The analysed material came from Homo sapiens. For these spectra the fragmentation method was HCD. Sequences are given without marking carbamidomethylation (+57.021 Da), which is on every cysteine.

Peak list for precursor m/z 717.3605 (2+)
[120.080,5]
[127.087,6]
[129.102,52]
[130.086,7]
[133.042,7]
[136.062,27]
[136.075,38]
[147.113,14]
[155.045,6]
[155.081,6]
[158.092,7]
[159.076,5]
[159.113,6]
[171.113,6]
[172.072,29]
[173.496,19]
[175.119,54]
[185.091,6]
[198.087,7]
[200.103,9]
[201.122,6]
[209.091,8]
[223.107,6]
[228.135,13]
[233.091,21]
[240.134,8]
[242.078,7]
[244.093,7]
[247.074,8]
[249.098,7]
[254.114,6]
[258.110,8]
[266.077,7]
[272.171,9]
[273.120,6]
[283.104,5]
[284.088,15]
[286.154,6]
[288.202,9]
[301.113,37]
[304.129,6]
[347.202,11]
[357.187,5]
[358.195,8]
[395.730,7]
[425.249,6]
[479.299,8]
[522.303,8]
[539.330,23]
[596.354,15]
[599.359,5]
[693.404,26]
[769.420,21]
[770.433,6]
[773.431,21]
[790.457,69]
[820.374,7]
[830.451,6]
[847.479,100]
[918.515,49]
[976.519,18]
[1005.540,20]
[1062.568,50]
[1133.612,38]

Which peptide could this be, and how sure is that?
1. NGEAGSAGPPGPPGLR, probability 99%

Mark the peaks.
127.087 int. GP-28, 155.045 b2-17, 155.081 int. GP, 158.092 y1-17, 159.076 int. SA, 171.113 int. GL, 172.072 b2, 175.119 y1, 258.110 int. GEA, 273.120 a3, 283.104 b3-18, 284.088 b3-17, 288.202 y2, 301.113 b3, 395.730 y8^2, 425.249 y4-17, 522.303 y5-17, 539.330 y5, 596.354 y6, 693.404 y7, 773.431 y8-17, 790.457 y8, 830.451 y9-17, 847.479 y9, 918.515 y10, 1005.540 y11, 1062.568 y12, 1133.612 y13

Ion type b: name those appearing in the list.
b2 and b3.

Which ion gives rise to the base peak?
m/z: 847.479 | Ion: y9 | Description: the last 9 residues (GPPGPPGLR), charge 1+

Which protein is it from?
Collagen alpha-2(I) chain (COL1A2, P08123), residues 384 to 399.